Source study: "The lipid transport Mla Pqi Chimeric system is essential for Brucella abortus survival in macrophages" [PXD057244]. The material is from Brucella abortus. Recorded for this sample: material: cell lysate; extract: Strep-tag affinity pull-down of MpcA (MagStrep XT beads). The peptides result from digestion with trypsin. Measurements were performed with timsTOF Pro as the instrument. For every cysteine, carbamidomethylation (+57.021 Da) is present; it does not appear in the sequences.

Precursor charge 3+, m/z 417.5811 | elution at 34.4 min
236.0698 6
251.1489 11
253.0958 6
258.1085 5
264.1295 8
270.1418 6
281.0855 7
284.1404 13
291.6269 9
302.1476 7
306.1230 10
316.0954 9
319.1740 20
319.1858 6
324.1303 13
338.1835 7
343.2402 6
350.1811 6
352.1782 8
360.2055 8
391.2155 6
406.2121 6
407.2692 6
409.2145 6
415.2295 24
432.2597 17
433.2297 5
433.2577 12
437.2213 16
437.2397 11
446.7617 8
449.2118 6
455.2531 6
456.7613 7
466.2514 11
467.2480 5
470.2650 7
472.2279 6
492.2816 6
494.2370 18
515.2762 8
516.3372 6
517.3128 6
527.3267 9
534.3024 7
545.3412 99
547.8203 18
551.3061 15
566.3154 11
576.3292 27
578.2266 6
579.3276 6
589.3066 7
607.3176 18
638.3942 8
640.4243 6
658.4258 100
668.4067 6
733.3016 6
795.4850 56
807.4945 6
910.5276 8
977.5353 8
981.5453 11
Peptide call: VGLADHLIIGSR
Estimated probability: 0.99
PTMs: none
Formula: C55H95N17O16
Theoretical neutral mass: 1249.7143 Da
Precursor mass error: +5.7 ppm
Matched intensity: 53%
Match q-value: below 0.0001
Protein: UDP-3-O-acylglucosamine N-acyltransferase (lpxD, P0C111)
Protein positions: 289-300
Neutral mass: 1249.721 Da
Fragment ions:
y6	658.4258
y5	545.3412
y7	795.4850
y11^2	576.3292
y4-NH3	415.2295
y3	319.1740
y10^2	547.8203
y4	432.2597
ADH internal	324.1303
y9	981.5453
HL internal	251.1489
y5-H2O	527.3267
y8	910.5276
y8-H2O^2	446.7617
y3-NH3	302.1476
DH internal	253.0958
y6-H2O	640.4243